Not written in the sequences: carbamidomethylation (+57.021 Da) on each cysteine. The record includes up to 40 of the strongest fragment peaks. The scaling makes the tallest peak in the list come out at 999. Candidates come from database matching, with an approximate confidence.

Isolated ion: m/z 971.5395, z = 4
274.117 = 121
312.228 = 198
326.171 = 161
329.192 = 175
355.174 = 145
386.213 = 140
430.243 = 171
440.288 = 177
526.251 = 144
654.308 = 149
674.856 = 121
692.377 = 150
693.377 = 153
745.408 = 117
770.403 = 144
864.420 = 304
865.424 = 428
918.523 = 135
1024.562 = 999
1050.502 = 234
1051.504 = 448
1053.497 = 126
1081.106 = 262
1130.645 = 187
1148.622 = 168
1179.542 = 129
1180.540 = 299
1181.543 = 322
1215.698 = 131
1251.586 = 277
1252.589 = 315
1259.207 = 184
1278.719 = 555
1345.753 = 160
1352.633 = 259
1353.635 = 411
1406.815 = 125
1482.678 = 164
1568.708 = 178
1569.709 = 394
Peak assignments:
329.192 → y3 +PGR
386.213 → y4 +G
1278.719 → y13
1406.815 → y14 +K
918.523 → y18^2+
1024.562 → y20^2+ +PD
1081.106 → y21^2+ +I
1130.645 → y22^2+ +V
1215.698 → y24^2+ +GL
1259.207 → y25^2+ +S
1148.622 → y34^3+
312.228 → b3 +IVV
440.288 → b4 +Q
326.171 → internal PLD
526.251 → internal PLDAE
654.308 → internal PLDAEQ
Sequence: IVVQPLDAEQTTASGLVIPDTAKEKPQEGVVLAVGPGR
P(correct): 90%
Formula: C171H288N46O56
Theoretical neutral mass: 3882.1102 Da
Intensity explained: 41%
Bonds covered: 12 of 37
Source protein: Co-chaperonin GroES (groES, A0ABY6IA13)
Species: Streptomyces peucetius

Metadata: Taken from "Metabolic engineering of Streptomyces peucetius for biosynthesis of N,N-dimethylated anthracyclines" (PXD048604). Derived from Streptomyces peucetius subsp. caesius. Protein digestion was performed with trypsin. The mass spectrometer used was Q Exactive HF, with HCD as the fragmentation method.